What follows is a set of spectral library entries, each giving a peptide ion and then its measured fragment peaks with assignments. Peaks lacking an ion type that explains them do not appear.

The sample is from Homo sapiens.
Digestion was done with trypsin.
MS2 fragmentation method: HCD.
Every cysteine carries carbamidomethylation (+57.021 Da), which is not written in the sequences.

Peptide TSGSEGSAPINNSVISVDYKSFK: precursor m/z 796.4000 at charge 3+
129.10 7 y1-H2O
145.06 6 int. SG
161.09 30 a2
171.08 8 b2-H2O
183.15 16 int. PI-CO
189.09 37 b2
211.14 7 int. PI
217.08 6 int. SE
228.10 29 b3-H2O
256.09 5 int. GSE-H2O
274.10 6 int. GSE
302.13 6 int. SVD
315.13 15 b4-H2O
325.19 8 int. PIN
333.14 7 b4
381.21 23 y3
439.23 8 int. PINN
444.17 18 b5-H2O
462.18 7 b5
501.20 6 b6-H2O
509.31 6 y4
526.26 7 int. PINNS
543.80 7 y9^2
659.27 18 b8-H2O
672.37 28 y5
677.27 14 b8
750.89 6 y13^2
787.39 33 y6
846.96 12 y15-H2O^2
847.44 25 y15-NH3^2
855.96 81 y15^2
856.46 100 y15^2+i
886.47 8 y7
891.48 19 y16^2
891.98 24 y16^2+i
935.00 17 y17^2
955.49 5 y8-H2O
963.51 44 y18^2
973.51 58 y8
1028.04 13 y19^2
1071.54 8 y20^2
1086.58 75 y9
1100.06 13 y21^2
1100.56 21 y21^2+i
1185.66 21 y10
1272.68 16 y11
1386.74 14 y12
Certainty: near certain